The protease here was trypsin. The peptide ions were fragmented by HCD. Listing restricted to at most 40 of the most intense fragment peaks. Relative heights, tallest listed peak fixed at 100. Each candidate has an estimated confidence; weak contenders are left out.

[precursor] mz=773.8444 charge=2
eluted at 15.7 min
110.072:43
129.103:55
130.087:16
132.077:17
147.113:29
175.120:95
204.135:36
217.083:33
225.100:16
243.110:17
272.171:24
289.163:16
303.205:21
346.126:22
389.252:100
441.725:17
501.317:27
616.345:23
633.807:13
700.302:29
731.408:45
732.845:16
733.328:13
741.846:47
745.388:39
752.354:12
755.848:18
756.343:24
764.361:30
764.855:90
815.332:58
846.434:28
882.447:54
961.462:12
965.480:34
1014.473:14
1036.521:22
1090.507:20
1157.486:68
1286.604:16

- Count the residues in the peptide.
  Its length is 13 residues.

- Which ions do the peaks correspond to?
  y1 (175.12), y2 (289.16), y4 (501.32), y5 (616.35), y6 (745.39), y7 (882.45), y7 2+ (441.73), b2 (217.08), b3 (346.13), y8-CH4SO (965.48), y9-CH4SO (1036.52), p-CH4SO 2+ (741.85), Imm-H (110.07)

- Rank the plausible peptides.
  TDETAM(ox)HEDLVNR, probability 99%
Looks chimeric with: NQGREDDNIDTIR/2 at m/z 773.37, with b2 (243.11), y3 (389.25), b6 (700.30), y6 (731.41), b7 (815.33), y7 (846.43), y8 (961.46), y9 (1090.51), b10 (1157.49)